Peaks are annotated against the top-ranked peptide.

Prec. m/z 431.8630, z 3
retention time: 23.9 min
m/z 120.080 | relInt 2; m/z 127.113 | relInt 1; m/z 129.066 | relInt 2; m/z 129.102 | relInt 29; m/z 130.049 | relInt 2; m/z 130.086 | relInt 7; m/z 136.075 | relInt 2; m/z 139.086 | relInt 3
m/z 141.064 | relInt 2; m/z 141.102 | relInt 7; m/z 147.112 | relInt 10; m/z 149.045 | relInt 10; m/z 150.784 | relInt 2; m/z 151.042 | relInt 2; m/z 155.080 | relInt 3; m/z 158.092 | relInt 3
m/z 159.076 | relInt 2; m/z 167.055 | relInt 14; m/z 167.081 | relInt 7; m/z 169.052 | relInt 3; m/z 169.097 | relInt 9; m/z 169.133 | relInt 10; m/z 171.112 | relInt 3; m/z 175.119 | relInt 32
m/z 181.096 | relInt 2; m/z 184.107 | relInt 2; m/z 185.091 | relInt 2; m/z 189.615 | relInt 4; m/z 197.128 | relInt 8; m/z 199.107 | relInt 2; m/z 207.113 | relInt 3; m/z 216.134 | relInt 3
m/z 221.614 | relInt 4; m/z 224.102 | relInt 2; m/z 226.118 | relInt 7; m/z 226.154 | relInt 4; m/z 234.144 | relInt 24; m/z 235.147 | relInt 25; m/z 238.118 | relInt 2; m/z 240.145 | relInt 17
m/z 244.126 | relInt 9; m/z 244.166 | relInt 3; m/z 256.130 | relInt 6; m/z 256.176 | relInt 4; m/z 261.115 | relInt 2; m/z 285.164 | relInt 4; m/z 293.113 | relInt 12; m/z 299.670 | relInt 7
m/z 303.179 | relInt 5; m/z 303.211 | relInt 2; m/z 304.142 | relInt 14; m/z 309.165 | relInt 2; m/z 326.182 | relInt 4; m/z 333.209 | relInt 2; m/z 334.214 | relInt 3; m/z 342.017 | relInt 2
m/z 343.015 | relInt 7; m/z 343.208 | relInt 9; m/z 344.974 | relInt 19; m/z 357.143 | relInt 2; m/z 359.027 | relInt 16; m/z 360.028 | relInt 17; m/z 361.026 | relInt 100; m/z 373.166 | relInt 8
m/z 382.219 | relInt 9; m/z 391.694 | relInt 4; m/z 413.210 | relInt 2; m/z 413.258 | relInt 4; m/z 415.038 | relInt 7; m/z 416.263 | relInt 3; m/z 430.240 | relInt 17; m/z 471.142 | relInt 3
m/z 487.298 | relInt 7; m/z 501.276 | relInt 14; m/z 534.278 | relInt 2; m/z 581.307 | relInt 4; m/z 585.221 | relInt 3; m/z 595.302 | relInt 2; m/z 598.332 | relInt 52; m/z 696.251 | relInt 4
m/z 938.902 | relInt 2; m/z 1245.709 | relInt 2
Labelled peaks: y1-17 = 158.092 | y1 = 175.119 | y4-17^2 = 207.113 | PAS-18 internal = 238.118 | b2-64 = 240.145 | PAS internal = 256.130 | y6^2 = 299.670 | b2 = 304.142 | y3-17 = 326.182 | y3 = 343.208 | b3-98 = 373.166 | y4-17 = 413.210 | y4 = 430.240 | b3 = 471.142 | y5 = 501.276 | y6-17 = 581.307 | y6 = 598.332 | b5 = 696.251
Call: M[Oxidation]RS[Phospho]PQPASPAR (0.99)
PTMs: oxidation on M1 and phosphorylation on S3 | Molecular formula: C49H85N18O19PS | Theoretical neutral mass: 1292.5697 Da | Explained intensity: 30% | Bonds covered: 7 of 10 | Measured neutral mass: 1292.567 Da | Order not fixed by the main ion series: M1-R2, P4-Q5, P9-A10

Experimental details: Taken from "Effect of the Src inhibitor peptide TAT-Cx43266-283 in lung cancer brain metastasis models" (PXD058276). Material from Mus musculus was analysed. Sample details: extract: phosphopeptides (titanium dioxide enrichment). Proteolysis: trypsin. The mass spectrometer used for acquisition was Q Exactive.